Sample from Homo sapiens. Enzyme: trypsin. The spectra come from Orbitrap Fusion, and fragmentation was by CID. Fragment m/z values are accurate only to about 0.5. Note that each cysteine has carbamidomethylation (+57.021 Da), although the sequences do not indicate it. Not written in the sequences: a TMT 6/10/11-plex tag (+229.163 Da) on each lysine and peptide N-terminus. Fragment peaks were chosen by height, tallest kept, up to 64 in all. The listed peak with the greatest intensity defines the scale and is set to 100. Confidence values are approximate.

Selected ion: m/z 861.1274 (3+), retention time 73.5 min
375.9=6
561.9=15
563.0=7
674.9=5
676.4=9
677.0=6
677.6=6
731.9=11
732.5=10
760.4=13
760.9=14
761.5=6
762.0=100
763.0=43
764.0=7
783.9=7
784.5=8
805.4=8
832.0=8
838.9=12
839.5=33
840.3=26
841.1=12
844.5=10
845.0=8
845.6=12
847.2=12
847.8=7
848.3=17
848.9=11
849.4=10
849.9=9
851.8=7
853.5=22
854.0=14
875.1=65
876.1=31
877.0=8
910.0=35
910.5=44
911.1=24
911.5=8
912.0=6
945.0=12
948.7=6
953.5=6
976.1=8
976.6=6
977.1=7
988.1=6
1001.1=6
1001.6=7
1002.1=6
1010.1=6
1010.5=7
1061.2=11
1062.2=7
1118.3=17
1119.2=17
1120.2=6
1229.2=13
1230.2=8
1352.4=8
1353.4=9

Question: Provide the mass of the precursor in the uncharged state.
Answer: 2580.360 Da, where the mass equals 3 times (m/z − 1.00728).

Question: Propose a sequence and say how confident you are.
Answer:
* SQTTDIPPCPHGWISLWK | 0.99

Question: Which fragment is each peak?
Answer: 375.9 is y1 | 561.9 is y2 | 1061.2 is y6 | 1118.3 is y7 | 1352.4 is y9 | 1229.2 is b9 | 731.9 is b11^2+ | 760.9 is b12^2+ | 1010.1 is b16^2+ | 847.2 is a6 | 762.0 is y4 or b5 | 844.5 is b13-H2O^2+ or y12-H2O^2+ | 853.5 is b13^2+ or y12^2+ | 875.1 is y5 or b6 | 910.0 is b14^2+ or y13^2+ | 563.0 is y2 13C | 1062.2 is y6 13C | 1230.2 is b9 13C